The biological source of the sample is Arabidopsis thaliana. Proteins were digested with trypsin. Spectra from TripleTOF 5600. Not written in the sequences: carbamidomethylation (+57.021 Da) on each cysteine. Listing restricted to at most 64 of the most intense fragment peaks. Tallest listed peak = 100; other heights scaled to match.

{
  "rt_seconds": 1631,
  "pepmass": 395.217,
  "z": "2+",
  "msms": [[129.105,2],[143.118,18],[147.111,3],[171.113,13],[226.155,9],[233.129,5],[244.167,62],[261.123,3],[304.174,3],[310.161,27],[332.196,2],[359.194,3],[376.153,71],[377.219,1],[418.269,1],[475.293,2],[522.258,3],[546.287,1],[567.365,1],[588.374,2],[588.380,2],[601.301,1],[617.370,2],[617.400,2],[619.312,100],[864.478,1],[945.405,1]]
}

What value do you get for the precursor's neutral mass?
Applying (m/z − 1.00728) × 2 yields 788.419 Da.

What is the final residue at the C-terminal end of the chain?
It is lysine (K).

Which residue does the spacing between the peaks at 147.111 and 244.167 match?
That is a gap of 97.056, so it matches proline (P) (residue mass 97.053).

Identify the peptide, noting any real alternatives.
1. AVPYDPK (prob. 0.98)

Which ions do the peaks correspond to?
y1-H2O	129.105
a2	143.118
y1	147.111
b2	171.113
y2-H2O	226.155
int PY-CO	233.129
y2	244.167
int PY	261.123
y5 2+	310.161
y3	359.194
int PYD	376.153
y4	522.258
y5-H2O	601.301
y5	619.312

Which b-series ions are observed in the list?
b2.

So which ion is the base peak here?
The annotation at m/z 619.312 is y5, which stands for the last 5 residues (PYDPK), charge 1+.

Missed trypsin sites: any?
None present.

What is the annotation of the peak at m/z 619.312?
m/z 619.312 is assigned as y5, that is, the last 5 residues (PYDPK), charge 1+.